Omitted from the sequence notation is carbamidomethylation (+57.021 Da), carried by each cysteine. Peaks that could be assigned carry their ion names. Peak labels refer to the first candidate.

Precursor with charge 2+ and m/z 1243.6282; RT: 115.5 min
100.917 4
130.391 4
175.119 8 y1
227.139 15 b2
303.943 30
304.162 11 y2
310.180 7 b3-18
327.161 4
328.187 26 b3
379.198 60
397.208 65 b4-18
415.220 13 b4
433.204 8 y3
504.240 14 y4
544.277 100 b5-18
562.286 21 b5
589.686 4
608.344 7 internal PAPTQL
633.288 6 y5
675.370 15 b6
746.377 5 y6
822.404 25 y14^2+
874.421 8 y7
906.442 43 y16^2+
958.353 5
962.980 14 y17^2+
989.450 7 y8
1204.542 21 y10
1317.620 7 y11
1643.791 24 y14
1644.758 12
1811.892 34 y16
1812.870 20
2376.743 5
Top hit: [Acetyl]-ALTSFLPAPTQLSQDQLEAEER [99%]
PTMs: acetylation on the N-terminus
Monoisotopic mass: 2485.2336 Da
Protein: SNW domain-containing protein 1 (Snw1, Q9CSN1)
Protein's organism: Mus musculus
Observed mass: 2485.242 Da

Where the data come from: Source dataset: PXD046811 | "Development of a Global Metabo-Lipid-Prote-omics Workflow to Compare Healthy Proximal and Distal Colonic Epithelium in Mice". The sample was prepared from Mus musculus. Conditions of this sample: genotype: wild type; health: healthy. Peptides were produced with trypsin as the protease. The peptide ions were fragmented by HCD; the mass spectrometer was Q Exactive HF-X.